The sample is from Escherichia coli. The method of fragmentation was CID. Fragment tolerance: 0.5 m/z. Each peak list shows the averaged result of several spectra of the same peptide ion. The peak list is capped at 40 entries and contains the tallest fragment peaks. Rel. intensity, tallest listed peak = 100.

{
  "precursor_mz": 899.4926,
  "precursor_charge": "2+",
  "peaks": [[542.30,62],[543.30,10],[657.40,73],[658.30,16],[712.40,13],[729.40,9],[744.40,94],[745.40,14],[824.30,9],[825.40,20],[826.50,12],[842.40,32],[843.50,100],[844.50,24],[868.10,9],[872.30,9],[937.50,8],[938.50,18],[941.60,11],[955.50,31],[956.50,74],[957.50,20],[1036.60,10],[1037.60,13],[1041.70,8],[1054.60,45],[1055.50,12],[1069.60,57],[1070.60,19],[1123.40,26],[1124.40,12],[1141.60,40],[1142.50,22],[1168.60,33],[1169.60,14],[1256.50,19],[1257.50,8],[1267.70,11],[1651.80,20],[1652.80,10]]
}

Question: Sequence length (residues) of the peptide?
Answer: It contains 17 residues.

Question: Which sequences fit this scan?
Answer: LDNGMVVLLVSDPQAVK
P(correct): 99%
Not ruled out: none close

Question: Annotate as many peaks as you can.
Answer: y8 = 843.50; y7 = 744.40; y9 = 956.50; y6 = 657.40; y5 = 542.30; y10 = 1069.60; b10 = 1054.60; b11 = 1141.60; y11 = 1168.60; b8 = 842.40; b9 = 955.50; y8 iso1 = 844.50; b11 iso1 = 1142.50; y9 iso1 = 957.50; b8-NH3 or y8-H2O = 825.40; b16 = 1651.80; y10 iso1 = 1070.60; b12 = 1256.50; b9-NH3 or y9-H2O = 938.50; y6 iso1 = 658.30; y7 iso1 = 745.40; y11 iso1 = 1169.60; b10-NH3 = 1037.60; b7-NH3 = 712.40; b10 iso1 = 1055.50; y12 = 1267.70; b16 iso1 = 1652.80; b10-H2O = 1036.60; y5 iso1 = 543.30; b7 = 729.40; b12 iso1 = 1257.50; b9-H2O = 937.50

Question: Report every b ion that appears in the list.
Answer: b7, b8, b9, b10, b11, b12 and b16.

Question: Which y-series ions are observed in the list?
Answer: y5, y6, y7, y8, y9, y10, y11 and y12.

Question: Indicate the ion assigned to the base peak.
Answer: At m/z 843.50 the ion is y8, which denotes the last 8 residues (VSDPQAVK), charge 1+.